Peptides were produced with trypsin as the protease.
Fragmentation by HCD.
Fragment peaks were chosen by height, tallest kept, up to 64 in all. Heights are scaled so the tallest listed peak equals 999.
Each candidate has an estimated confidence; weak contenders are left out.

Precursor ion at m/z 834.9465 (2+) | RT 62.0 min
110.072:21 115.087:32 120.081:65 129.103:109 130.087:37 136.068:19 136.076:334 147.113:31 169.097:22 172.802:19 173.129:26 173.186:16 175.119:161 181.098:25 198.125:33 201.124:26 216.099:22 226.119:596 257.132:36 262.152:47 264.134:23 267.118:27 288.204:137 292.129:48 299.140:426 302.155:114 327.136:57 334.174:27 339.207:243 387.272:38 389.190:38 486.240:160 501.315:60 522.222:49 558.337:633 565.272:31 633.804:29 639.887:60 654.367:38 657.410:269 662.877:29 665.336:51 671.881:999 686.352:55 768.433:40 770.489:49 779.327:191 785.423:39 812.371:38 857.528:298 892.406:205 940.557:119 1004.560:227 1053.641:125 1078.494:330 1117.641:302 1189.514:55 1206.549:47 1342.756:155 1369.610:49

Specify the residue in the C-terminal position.
The residue is arginine (R).

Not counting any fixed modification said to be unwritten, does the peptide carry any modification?
Yes, the following: oxidation on M6.

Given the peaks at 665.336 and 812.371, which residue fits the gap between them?
The residue matching the gap of 147.035 is methionine (M) with oxidation, residue mass 147.035.

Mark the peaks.
- y1, 175.119
- y2, 288.204
- y3, 387.272
- y4, 501.315
- y5, 558.337
- y6, 657.410
- y7, 770.489
- y8, 857.528
- y9, 1004.560
- y10, 1117.641
- y12, 1342.756
- y12(2+), 671.881
- b2, 327.136
- b5, 665.336
- b6, 812.371
- y9-CH4SO, 940.557
- y10-CH4SO, 1053.641
- y12-CH4SO(2+), 639.887
- y12-H2O(2+), 662.877
- a2, 299.140
- int. SL-CO, 173.129
- int. PQ-CO, 198.125
- int. SL, 201.124
- int. PQ, 226.119
- int. PQL, 339.207
- int. QLM(+15.99), 389.190
- int. PQLM(+15.99), 486.240
- int. PQLM(+15.99)SL, 686.352
- immonium Y, 136.076

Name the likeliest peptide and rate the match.
YYPQLM(+15.99)SLVGNVLR 0.99